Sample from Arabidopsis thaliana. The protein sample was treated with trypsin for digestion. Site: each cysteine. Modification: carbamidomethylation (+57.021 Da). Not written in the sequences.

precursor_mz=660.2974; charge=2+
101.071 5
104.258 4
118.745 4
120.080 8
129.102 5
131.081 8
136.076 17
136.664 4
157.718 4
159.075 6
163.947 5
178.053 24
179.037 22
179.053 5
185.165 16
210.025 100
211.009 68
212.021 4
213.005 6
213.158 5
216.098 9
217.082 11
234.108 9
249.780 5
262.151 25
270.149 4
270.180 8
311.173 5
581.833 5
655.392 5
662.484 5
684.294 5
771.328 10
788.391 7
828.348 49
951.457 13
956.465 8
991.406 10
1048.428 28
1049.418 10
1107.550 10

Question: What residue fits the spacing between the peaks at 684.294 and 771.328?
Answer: Peak-to-peak difference 87.034; matches serine (S), residue mass 87.032.

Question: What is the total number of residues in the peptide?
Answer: 13 amino acid residues.

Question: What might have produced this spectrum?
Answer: SALGYGSSGYDSR
How sure: 0.99
Runners-up: none

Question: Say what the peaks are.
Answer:
ion	m/z
y2	262.151
y6	684.294
y7	771.328
y8	828.348
y9	991.406
y10	1048.428
b2	159.075
b4-H2O	311.173
a2	131.081
Imm-Y	136.076

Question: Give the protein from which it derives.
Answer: YTH domain-containing protein ECT2 (ECT2, Q9LJE5), residues 333 to 345 (other genes whose proteins hold it: 1).

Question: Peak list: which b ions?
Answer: b2.